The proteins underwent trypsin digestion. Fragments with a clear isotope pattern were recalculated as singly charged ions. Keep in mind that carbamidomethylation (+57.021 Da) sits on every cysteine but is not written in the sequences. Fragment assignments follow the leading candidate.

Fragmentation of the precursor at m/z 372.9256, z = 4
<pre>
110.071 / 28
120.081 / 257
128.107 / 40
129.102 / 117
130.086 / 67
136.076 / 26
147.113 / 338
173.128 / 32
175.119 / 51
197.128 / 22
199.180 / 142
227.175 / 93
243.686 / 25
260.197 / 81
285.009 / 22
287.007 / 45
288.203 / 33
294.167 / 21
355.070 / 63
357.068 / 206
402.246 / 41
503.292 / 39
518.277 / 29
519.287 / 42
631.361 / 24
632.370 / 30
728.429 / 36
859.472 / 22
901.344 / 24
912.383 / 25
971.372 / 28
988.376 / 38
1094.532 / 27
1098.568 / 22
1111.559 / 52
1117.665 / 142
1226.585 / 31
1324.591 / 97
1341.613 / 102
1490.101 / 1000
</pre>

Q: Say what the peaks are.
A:
120.081: immonium F
1341.613: y11
1324.591: y11-NH3
1111.559: y9
175.119: y1
402.246: y3
988.376: b8
288.203: y2
1226.585: y10
110.071: immonium H
1094.532: y9-NH3
901.344: b7
859.472: y7

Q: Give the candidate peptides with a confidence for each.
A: FDDHDRDSVNLR
Probability: 0.99

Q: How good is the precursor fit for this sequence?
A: Expected m/z 372.9261; deviation -1.4 ppm.

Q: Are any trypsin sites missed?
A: It contains 1, located after R6.

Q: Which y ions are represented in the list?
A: y1, y2, y3, y7, y9, y10 and y11.

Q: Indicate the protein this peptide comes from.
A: Uncharacterized protein LOC104247612 isoform X1 (LOC104247612, A0A1U7YJ38, Nicotiana sylvestris), residues 201 to 212.